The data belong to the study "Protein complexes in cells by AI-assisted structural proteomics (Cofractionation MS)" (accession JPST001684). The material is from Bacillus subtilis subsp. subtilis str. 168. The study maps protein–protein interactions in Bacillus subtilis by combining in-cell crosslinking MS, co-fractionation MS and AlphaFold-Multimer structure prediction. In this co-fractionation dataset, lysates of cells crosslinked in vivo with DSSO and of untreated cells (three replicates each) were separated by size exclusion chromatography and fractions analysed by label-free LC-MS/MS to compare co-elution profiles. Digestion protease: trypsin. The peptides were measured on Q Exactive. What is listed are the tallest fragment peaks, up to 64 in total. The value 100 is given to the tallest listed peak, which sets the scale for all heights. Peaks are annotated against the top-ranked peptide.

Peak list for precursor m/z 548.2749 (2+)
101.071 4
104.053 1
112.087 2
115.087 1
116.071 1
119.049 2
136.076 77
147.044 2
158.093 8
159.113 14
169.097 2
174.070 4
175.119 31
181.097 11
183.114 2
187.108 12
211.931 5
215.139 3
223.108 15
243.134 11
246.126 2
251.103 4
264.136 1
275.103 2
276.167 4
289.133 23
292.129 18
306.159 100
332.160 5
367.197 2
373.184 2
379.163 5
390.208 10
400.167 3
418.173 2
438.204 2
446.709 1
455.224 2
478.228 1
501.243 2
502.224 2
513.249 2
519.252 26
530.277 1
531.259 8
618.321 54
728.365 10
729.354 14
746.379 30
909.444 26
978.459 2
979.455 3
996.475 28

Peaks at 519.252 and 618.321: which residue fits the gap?
The gap is 99.069, which matches valine (V), residue mass 99.068.

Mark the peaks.
101.071,imm(Q)
112.087,imm(R-NH3)
136.076,imm(Y)
158.093,y1-NH3+
159.113,a2+
169.097,b2-H2O+
175.119,y1+
187.108,b2+
223.108,SY-CO internal
251.103,SY internal
264.136,YQ-CO internal
276.167,y2+
292.129,YQ internal
332.160,b3-H2O+
373.184,y3-NH3+
379.163,SYQ internal
390.208,y3+
446.709,y7-NH3++
455.224,y7++
478.228,b4+
501.243,y4-H2O+
502.224,y4-NH3+
519.252,y4+
618.321,y5+
728.365,y6-H2O+
729.354,y6-NH3+
746.379,y6+
909.444,y7+
978.459,y8-H2O+
979.455,y8-NH3+
996.475,y8+

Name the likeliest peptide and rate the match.
VSYQVENTR - confident, 99%

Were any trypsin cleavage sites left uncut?
Missed sites: 0.

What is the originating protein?
DNA-directed RNA polymerase subunit alpha (rpoA, P20429), residues 176 to 184.

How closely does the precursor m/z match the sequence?
Error in ppm: -0.4 (calculated m/z 548.2751).

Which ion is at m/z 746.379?
m/z 746.379 represents y6+, namely the last 6 residues (QVENTR), charge 1+.